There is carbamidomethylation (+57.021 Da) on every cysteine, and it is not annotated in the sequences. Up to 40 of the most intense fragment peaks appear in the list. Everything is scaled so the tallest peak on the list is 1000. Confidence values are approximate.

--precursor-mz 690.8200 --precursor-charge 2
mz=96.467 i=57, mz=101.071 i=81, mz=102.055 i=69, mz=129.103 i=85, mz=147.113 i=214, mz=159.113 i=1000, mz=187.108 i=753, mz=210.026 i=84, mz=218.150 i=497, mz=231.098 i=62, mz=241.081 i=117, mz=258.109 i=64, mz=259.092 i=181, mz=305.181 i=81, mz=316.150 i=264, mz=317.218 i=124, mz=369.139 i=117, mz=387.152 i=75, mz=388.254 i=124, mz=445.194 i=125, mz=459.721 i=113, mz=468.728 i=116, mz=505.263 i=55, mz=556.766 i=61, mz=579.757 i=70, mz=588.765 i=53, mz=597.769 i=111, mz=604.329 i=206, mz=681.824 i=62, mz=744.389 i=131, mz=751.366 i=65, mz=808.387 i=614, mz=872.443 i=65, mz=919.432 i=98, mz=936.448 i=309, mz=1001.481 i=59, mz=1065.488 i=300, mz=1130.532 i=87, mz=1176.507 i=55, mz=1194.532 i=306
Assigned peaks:
- 147.11: y1 +K
- 218.15: y2 +A
- 317.22: y3 +V
- 388.25: y4 +A
- 604.33: y6 +SE
- 751.37: y7 +M[Oxidation]
- 808.39: y8 +G
- 936.45: y9 +Q
- 468.73: y9^2+
- 1065.49: y10 +E
- 1194.53: y11 +E
- 597.77: y11^2+
- 187.11: b2 +SV
- 316.15: b3 +E
- 445.19: b4 +E
- 129.10: y1-18
- 744.39: y8-64
- 872.44: y9-64
- 459.72: y9-18^2+
- 1130.53: y11-64
- 588.77: y11-18^2+
- 159.11: a2
- 231.10: EE-28 internal
- 241.08: EE-18 internal
- 258.11: EQ internal
- 259.09: EE internal
- 369.14: EEQ-18 internal
- 387.15: EEQ internal
- 101.07: immonium Q
- 102.06: immonium E
Top hit: SVEEQGM[Oxidation]SEAVAK, probability 99%
Protein's organism: Pristionchus pacificus
Measured neutral mass: 1379.625 Da

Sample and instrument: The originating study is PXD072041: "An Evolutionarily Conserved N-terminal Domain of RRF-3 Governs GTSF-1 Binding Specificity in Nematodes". The study covers Caenorhabditis briggsae and Pristionchus pacificus. Conditions of this sample: material: whole animals (gravid adults); genotype: wild type; treatment: IgG control (rabbit IgG); time: adult; extract: immunoprecipitation. Proteolysis was carried out with trypsin. MS2 spectra: HCD, acquired on Q Exactive Plus.